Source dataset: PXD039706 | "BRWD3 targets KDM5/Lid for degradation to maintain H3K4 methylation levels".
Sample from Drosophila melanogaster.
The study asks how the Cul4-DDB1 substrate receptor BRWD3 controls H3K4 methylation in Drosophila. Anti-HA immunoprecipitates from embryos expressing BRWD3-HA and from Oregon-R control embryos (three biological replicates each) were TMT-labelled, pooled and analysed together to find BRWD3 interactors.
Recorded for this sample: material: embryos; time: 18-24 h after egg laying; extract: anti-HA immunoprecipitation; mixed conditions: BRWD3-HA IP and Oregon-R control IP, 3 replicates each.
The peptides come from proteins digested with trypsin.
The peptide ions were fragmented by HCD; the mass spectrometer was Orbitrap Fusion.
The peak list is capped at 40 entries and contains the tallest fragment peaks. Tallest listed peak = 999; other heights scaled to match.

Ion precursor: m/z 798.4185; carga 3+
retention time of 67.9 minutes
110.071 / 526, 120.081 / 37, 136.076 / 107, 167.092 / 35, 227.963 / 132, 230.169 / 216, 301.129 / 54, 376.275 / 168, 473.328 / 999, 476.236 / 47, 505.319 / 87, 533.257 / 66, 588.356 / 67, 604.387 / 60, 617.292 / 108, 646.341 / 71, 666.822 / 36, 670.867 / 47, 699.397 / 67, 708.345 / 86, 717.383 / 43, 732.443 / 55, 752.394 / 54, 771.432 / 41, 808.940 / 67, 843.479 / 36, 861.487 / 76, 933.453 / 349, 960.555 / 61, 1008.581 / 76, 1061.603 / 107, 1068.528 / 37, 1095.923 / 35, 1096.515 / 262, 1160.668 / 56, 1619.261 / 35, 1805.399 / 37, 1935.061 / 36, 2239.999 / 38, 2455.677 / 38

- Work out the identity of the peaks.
  - H immonium, 110.07
- b7, 933.45
- b8, 1096.52
- cleaved tag, 230.17
- y1, 376.28
- b9++, 617.29
- y7, 1061.60
- Y immonium, 136.08
- y2, 505.32
- b11-H2O++, 708.35
- y5, 861.49
- b4, 646.34
- b3, 533.26
- y6, 960.56
- y3, 604.39
- y8, 1160.67
- y4, 732.44
- YH internal, 301.13
- b2, 476.24
- b5, 717.38
- a8, 1068.53
- b10++, 666.82
- y5-H2O, 843.48

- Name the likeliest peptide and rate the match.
  [TMT6plex]-MDGIATDYHVTVEQVEK[TMT6plex]
P(correct): 99%

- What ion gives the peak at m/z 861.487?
  The identity of the m/z 861.487 peak is y5: the last 5 residues (EQVEK), charge 1+.

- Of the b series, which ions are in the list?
  b2, b3, b4, b5, b7, b8, b9 and b10.

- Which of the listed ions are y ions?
  y1, y2, y3, y4, y5, y6, y7 and y8.